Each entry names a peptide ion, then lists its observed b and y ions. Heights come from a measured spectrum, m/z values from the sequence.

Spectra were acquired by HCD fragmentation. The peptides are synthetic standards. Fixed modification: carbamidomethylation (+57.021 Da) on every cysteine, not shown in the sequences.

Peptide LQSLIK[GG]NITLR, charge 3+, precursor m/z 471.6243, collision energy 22
> 175.119 5 y1+
> 242.150 44 b2+
> 288.203 7 y2+
> 329.182 6 b3+
> 389.251 69 y3+
> 399.248 4 b6++
> 429.761 32 y6++
> 442.266 13 b4+
> 456.269 4 b7++
> 486.303 22 y7++
> 502.335 16 y4+
> 512.811 7 b8++
> 542.846 8 y8++
> 555.350 13 b5+
> 586.362 100 y9++
> 616.378 39 y5+
> 650.391 14 y10++
> 797.488 3 b6+
> 858.516 11 y6+
> 911.531 5 b7+
> 971.600 3 y7+

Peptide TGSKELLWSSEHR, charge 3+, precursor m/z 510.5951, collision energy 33
> 156.593 3 y2++
> 159.076 8 b2+
> 175.119 18 y1+
> 264.630 8 y4++
> 308.146 14 y5++
> 312.178 27 y2+
> 374.203 4 b4+
> 401.186 11 y6++
> 441.220 10 y3+
> 457.728 1 y7++
> 458.250 4 b8++
> 501.766 1 b9++
> 503.246 10 b5+
> 528.253 43 y4+
> 615.284 100 y5+
> 616.330 37 b6+
> 642.838 1 y10++
> 686.354 3 y11++
> 714.865 6 y12++
> 729.414 46 b7+
> 801.364 39 y6+
> 914.448 3 y7+
> 915.493 4 b8+
> 1027.532 2 y8+
> 1156.575 1 y9+

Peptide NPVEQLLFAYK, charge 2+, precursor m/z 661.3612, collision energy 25
> 147.113 11 y1+
> 212.103 22 b2+
> 310.176 17 y2+
> 311.171 40 b3+
> 381.213 20 y3+
> 440.214 15 b4+
> 506.279 2 y8++
> 528.282 35 y4+
> 555.813 11 y9++
> 568.273 7 b5+
> 604.340 100 y10++
> 641.366 27 y5+
> 681.357 10 b6+
> 754.450 30 y6+
> 794.441 11 b7+
> 882.508 39 y7+
> 941.509 6 b8+
> 1011.551 99 y8+
> 1012.546 21 b9+
> 1110.619 34 y9+
> 1175.609 3 b10+

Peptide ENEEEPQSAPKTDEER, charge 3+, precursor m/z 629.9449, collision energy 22
> 244.093 4 b2+
> 304.162 1 y2+
> 373.135 2 b3+
> 437.717 6 y7++
> 473.235 4 y8++
> 516.751 6 y9++
> 580.781 1 y10++
> 629.307 100 y11++
> 631.221 2 b5+
> 693.828 31 y12++
> 758.350 23 y13++
> 822.871 16 y14++

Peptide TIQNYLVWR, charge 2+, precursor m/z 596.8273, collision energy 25
> 175.119 12 y1+
> 215.139 59 b2+
> 343.198 17 b3+
> 361.198 47 y2+
> 368.711 2 y5++
> 457.241 6 b4+
> 460.267 40 y3+
> 489.761 58 y7++
> 546.303 6 y8++
> 573.351 36 y4+
> 620.304 7 b5+
> 733.388 2 b6+
> 736.414 20 y5+
> 832.456 1 b7+
> 850.457 47 y6+
> 978.516 100 y7+

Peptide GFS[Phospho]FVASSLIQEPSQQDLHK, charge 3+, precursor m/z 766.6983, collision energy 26
> 147.113 6 y1+
> 205.097 7 b2+
> 284.172 4 y2+
> 372.096 12 b3+
> 397.256 4 y3+
> 476.746 26 y8++
> 519.164 4 b4+
> 541.267 6 y9++
> 605.297 7 y10++
> 618.232 5 b5+
> 640.341 7 y5+
> 661.839 9 y11++
> 718.381 13 y12++
> 761.897 14 y13++
> 805.413 37 y14++
> 840.931 100 y15++
> 855.432 8 y7+
> 890.465 47 y16++
> 952.485 69 y8+
> 964.000 11 y17++
> 1047.499 15 y18++
> 1081.527 22 y9+
> 1209.586 16 y10+
> 1322.670 7 y11+

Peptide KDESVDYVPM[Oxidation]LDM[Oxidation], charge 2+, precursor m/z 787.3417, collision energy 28
> 166.053 32 y1+
> 244.129 4 b2+
> 281.080 20 y2+
> 373.172 2 b3+
> 394.164 12 y3+
> 559.272 7 b5+
> 638.252 100 y5+
> 674.299 8 b6+
> 737.321 11 y6+
> 837.362 15 b7+
> 936.431 69 b8+
> 1180.519 5 b10+
> 1293.603 4 b11+
> 1408.630 3 b12+

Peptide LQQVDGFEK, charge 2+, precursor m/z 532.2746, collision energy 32
> 147.113 15 y1+
> 242.150 76 b2+
> 276.155 12 y2+
> 370.208 14 b3+
> 423.224 6 y3+
> 475.733 5 y8++
> 480.245 39 y4+
> 595.272 42 y5+
> 694.341 42 y6+
> 822.399 100 y7+
> 917.436 2 b8+
> 950.458 9 y8+

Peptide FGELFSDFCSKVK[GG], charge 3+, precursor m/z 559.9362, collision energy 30
> 205.097 65 b2+
> 261.156 52 y1+
> 334.140 97 b3+
> 360.224 32 y2+
> 368.195 12 y5++
> 441.729 23 y6++
> 447.224 45 b4+
> 488.319 19 y3+
> 499.242 8 y7++
> 542.758 11 y8++
> 575.351 100 y4+
> 594.292 16 b5+
> 616.292 17 y9++
> 672.834 8 y10++
> 735.382 93 y5+
> 737.356 12 y11++
> 796.351 34 b7+
> 882.450 28 y6+
> 943.420 7 b8+
> 997.477 24 y7+
> 1084.509 37 y8+
> 1231.578 9 y9+

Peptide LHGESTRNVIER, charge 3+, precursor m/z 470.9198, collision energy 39
> 175.119 26 y1+
> 251.150 20 b2+
> 304.162 4 y2+
> 308.172 1 b3+
> 417.246 7 y3+
> 444.257 2 y7++
> 487.773 14 y8++
> 497.757 2 b9++
> 516.314 5 y4+
> 552.294 8 y9++
> 580.805 100 y10++
> 630.357 8 y5+
> 649.334 9 y11++

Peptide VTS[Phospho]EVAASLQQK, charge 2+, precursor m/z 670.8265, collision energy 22
> 147.113 8 y1+
> 201.123 15 b2+
> 275.171 10 y2+
> 368.122 6 b3+
> 403.230 11 y3+
> 422.748 2 y8++
> 497.164 13 b4+
> 516.314 15 y4+
> 570.768 4 y10++
> 596.233 25 b5+
> 603.346 53 y5+
> 621.292 21 y11++
> 667.270 8 b6+
> 674.383 51 y6+
> 738.307 10 b7+
> 745.420 100 y7+
> 825.339 3 b8+
> 844.489 22 y8+
> 973.531 7 y9+
> 1066.482 2 b10+
> 1140.530 19 y10+
> 1194.540 4 b11+

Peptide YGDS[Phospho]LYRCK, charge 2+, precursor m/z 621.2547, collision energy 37
> 147.113 36 y1+
> 221.092 36 b2+
> 307.143 26 y2+
> 463.245 26 y3+
> 626.308 100 y4+
> 739.392 42 y5+
> 906.390 17 y6+

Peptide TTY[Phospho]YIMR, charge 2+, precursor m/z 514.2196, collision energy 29
> 175.119 8 y1+
> 203.103 16 b2+
> 306.159 20 y2+
> 419.243 13 y3+
> 446.132 5 b3+
> 463.696 36 y6++
> 582.307 38 y4+
> 609.196 4 b4+
> 825.336 100 y5+
> 926.384 23 y6+

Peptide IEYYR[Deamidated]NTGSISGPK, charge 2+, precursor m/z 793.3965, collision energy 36
> 147.113 6 y1+
> 243.134 100 b2+
> 244.166 13 y2+
> 301.187 22 y3+
> 388.219 40 y4+
> 406.197 27 b3+
> 501.303 8 y5+
> 588.335 9 y6+
> 645.357 35 y7+
> 746.404 35 y8+
> 860.447 91 y9+
> 1017.532 9 y10+
> 1180.596 8 y11+
> 1343.659 2 y12+